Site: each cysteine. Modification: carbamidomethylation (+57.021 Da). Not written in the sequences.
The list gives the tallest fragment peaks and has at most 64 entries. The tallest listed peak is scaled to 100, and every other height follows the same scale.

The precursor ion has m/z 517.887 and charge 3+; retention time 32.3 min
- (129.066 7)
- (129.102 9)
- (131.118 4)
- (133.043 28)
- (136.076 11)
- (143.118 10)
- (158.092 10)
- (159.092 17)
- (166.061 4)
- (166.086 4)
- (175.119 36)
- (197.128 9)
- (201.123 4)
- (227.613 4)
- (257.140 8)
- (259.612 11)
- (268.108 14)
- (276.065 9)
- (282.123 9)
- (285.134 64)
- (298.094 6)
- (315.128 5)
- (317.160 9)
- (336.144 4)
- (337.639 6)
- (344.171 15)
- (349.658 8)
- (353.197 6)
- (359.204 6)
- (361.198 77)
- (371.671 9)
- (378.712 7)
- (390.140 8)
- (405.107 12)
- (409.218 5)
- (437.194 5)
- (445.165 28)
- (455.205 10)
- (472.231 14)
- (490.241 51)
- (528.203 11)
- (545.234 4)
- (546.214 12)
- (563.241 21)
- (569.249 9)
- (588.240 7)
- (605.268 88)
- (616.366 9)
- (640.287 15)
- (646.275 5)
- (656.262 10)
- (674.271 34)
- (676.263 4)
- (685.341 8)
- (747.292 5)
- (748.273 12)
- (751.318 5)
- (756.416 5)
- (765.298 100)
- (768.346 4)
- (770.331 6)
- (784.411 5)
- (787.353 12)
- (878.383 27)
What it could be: {"FHCTQLCDEWR": "confident"}
Monoisotopic mass: 1550.6395 Da
Explained intensity: 72%
Cleavages seen: 9 of 10
Observed mass: 1550.639 Da
Residues the ladder does not order: F1-H2
Peak identities: 765.298 (y5) | 605.268 (y4) | 361.198 (y2) | 285.134 (b2) | 490.241 (y3) | 175.119 (y1) | 674.271 (b5) | 445.165 (b3) | 133.043 (immonium C(cam)) | 878.383 (y6) | 159.092 (immonium W) | 344.171 (y2-NH3) | 472.231 (y3-H2O) | 546.214 (b4) | 748.273 (y5-NH3) | 405.107 (internal CDE) | 787.353 (b6) | 528.203 (b4-H2O) | 158.092 (y1-NH3) | 656.262 (b5-H2O) | 276.065 (internal CD) | 257.140 (a2) | 588.240 (y4-NH3) | 337.639 (b5++) | 770.331 (b6-NH3) | 646.275 (a5) | 747.292 (y5-H2O)

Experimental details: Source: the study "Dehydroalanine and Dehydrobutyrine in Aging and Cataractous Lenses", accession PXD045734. Origin (species): Homo sapiens. Experimental condition: material: lens fiber cells; extract: urea-insoluble fraction. The digesting enzyme was trypsin. MS2 spectra: HCD, acquired on Q Exactive.